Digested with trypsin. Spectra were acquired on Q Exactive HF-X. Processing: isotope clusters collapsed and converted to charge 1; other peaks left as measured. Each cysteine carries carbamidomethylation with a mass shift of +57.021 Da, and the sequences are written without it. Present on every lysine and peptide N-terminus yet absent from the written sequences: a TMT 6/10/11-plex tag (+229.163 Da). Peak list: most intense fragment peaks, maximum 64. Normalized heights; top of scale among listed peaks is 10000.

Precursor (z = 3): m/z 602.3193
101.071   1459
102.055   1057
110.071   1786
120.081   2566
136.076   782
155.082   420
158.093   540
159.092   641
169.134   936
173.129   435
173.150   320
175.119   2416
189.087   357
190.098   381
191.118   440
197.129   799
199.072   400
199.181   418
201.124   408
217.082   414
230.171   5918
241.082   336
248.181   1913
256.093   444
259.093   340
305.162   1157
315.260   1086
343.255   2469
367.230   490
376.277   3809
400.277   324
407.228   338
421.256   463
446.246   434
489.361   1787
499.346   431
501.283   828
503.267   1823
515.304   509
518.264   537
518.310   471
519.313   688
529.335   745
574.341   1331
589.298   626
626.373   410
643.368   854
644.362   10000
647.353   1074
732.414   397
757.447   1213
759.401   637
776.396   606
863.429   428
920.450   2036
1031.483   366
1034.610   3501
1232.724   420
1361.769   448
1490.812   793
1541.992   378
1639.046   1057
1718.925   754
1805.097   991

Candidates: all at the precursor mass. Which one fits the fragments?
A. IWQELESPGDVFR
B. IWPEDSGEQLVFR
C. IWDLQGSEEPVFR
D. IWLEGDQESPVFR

IWDLQGSEEPVFR, choice C. Count of matched b and y ions: 4 for A, 4 for B, 11 for C and 5 for D.

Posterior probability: 99%
Marked peaks:
y1	175.119
y3	421.256
y4	518.310
y5	647.353
y6	776.396
y7	863.429
y8	920.450
b1	343.255
b2	529.335
b3	644.362
b4	757.447
y1-NH3	158.093
y2-NH3	305.162
y4-NH3	501.283
y9-NH3	1031.483
a1	315.260
int. PV-CO	169.134
int. SE-CO	189.087
int. PV	197.129
int. SE-H2O	199.072
int. SE	217.082
int. EE-H2O	241.082
int. EE	259.093
imm(Q)	101.071
imm(E)	102.055
imm(F)	120.081
imm(W)	159.092
intact tag	230.171